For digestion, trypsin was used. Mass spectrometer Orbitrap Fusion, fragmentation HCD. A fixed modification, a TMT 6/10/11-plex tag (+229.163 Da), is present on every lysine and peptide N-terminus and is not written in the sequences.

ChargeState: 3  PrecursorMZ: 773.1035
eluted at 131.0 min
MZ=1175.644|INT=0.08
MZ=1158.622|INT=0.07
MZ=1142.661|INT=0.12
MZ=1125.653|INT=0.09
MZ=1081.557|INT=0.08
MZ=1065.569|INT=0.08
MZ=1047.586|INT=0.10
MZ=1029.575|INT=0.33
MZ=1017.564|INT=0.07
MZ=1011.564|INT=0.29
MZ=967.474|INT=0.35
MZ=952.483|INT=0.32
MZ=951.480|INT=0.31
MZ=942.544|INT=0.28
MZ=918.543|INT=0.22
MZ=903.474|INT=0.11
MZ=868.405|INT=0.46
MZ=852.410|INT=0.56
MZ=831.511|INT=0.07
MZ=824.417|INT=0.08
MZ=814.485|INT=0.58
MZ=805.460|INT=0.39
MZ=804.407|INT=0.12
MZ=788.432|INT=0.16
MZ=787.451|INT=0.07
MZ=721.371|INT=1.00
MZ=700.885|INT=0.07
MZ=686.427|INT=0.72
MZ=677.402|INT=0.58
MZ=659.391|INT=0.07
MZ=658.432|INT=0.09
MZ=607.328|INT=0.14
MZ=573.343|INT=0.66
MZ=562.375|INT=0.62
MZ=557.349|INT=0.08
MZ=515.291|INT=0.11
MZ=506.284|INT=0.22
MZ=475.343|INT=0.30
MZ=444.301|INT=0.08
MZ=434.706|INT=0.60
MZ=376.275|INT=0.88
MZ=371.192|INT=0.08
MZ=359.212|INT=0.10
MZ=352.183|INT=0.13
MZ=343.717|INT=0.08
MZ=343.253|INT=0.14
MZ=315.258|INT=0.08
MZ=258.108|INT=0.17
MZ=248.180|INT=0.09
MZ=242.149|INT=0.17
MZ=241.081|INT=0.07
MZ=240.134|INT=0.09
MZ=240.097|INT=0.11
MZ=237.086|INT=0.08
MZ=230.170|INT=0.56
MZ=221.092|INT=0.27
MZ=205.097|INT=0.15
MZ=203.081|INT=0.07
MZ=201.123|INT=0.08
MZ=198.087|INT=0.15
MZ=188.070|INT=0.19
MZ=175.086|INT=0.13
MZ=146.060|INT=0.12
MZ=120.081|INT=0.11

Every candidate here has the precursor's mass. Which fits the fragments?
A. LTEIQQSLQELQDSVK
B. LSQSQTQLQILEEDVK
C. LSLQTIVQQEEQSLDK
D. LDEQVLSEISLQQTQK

A fits best. Matching b and y ions: 16 for A, 3 for B, 2 for C and 2 for D.

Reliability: 0.99
Explained peaks: 201.123: int SL, 230.170: cleaved tag, 240.097: int QE-H2O, 242.149: int IQ, 258.108: int QE, 315.258: a1, 343.253: b1, 371.192: int EIQ, 376.275: y1, 444.301: b2, 475.343: y2, 515.291: y7-H2O(2+), 562.375: y3, 573.343: b3, 658.432: a4, 659.391: y4-H2O, 677.402: y4, 686.427: b4, 787.451: y5-H2O, 788.432: y5-NH3, 805.460: y5, 814.485: b5, 918.543: y6, 942.544: b6, 1011.564: b7-H2O, 1029.575: b7, 1047.586: y7, 1142.661: b8, 1158.622: y8-NH3, 1175.644: y8